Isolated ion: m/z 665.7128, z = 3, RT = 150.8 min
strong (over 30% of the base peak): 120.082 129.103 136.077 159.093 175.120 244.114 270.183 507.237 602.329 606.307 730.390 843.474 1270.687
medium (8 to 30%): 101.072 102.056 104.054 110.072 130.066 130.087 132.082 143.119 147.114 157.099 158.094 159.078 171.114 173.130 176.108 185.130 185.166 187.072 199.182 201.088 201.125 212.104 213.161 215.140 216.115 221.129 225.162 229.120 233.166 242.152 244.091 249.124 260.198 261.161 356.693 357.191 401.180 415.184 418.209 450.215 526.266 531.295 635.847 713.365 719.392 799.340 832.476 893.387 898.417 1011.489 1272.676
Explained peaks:
y1 +K 147.114
y2 +I 260.198
y11 1270.687
y11 2+ 635.847
b2 +VG 157.099
b3 +L 270.183
y1-NH3 130.087
a2 129.103
imm H 110.072
imm F 120.082
imm W 159.093
Peptide call: VGLLGWVPNSDTFHVLIK, fairly high
Chemical formula: C95H147N23O24
Theoretical neutral mass: 1994.0989 Da
Error: +8.8 ppm
Share of listed intensity explained: 26%
Backbone bonds with an ion: 5 of 17
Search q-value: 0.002
Organism: Candida albicans
Observed mass: 1994.117 Da

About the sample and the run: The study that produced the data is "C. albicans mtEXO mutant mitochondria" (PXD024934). The sample derives from Candida albicans. The sample: material: isolated mitochondria; extract: FASP trypsin digest. The digest was prepared with trypsin. Instrument = LTQ Orbitrap Elite; fragmentation = HCD.